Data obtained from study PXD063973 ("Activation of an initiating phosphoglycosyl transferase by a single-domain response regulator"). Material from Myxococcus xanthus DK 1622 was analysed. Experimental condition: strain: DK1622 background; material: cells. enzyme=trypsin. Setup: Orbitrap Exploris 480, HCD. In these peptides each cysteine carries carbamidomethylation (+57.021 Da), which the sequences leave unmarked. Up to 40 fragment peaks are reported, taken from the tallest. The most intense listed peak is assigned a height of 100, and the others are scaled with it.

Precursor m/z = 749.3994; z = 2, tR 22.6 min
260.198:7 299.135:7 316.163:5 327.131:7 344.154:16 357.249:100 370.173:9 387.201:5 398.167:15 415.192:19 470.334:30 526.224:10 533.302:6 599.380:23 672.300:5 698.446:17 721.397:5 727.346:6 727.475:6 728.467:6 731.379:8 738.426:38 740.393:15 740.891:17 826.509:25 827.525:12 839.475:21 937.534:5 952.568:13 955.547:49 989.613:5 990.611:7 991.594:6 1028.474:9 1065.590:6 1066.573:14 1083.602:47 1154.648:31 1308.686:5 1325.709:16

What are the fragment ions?
- 260.20: y2 +LK
- 357.25: y3 +P
- 470.33: y4 +L
- 599.38: y5 +E
- 698.45: y6 +V
- 826.51: y7 +Q
- 955.55: y8 +E
- 1083.60: y9 +Q
- 1154.65: y10 +A
- 1325.71: y12 +GN
- 344.15: b4
- 415.19: b5 +A
- 672.30: b7 +QE
- 1028.47: b10 +QVE
- 937.53: y8-H2O
- 1065.59: y9-H2O
- 1066.57: y9-NH3
- 533.30: y9-H2O²⁺
- 1308.69: y12-NH3
- 327.13: b4-NH3
- 398.17: b5-NH3
- 526.22: b6-NH3
- 316.16: a4
- 387.20: a5
- 740.39: precursor-H2O²⁺
- 740.89: precursor-NH3²⁺

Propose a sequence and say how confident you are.
ATGNAQEQVELPLK
Estimated probability: 99%
Other candidates: none found

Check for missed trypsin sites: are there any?
The peptide contains none.